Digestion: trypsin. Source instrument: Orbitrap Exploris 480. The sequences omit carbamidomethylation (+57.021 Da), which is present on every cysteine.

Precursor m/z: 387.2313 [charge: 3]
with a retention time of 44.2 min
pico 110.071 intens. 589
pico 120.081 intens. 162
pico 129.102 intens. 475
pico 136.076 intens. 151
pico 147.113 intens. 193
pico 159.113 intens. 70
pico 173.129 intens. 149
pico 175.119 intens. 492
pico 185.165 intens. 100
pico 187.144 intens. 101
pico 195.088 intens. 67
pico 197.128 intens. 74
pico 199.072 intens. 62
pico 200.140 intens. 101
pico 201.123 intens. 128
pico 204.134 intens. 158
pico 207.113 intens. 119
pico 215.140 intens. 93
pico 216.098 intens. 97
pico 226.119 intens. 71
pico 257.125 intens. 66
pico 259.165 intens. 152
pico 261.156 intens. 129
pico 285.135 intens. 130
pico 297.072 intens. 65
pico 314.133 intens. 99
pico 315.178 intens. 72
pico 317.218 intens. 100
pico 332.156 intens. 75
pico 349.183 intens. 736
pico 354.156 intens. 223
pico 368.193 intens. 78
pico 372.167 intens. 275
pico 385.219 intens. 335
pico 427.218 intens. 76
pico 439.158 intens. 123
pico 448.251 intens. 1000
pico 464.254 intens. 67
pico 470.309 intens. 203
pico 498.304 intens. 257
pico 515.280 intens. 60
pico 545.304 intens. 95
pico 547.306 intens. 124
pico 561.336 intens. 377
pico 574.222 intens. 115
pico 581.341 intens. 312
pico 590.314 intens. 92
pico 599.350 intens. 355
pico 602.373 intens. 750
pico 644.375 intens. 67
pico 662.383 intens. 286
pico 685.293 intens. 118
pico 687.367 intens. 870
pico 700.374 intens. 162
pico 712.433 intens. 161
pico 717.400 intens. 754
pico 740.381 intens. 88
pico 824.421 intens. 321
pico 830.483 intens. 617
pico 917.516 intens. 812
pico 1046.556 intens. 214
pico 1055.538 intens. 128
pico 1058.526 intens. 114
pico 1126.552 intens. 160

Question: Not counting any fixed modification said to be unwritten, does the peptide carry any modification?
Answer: No modifications to list.

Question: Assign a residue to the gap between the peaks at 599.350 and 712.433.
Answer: The spacing comes out at 113.083. That corresponds to leucine or isoleucine (L/I), residue mass 113.084.

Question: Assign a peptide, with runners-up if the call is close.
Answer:
* KGQAITLVSSR, 0.99

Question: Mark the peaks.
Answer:
- y1, 175.12
- internal GQA, 257.13
- y3-17, 332.16
- y3, 349.18
- b4-17, 368.19
- b4, 385.22
- y4, 448.25
- a5, 470.31
- b5, 498.30
- y5, 561.34
- b6-18, 581.34
- b6, 599.35
- y6-18, 644.38
- y6, 662.38
- b7, 712.43
Probably co-isolated: NESLDSALRR, charge 3, m/z 387.54; its peaks: y5 602.37, y6 717.40, y7 830.48, y8 917.52, y9 1046.56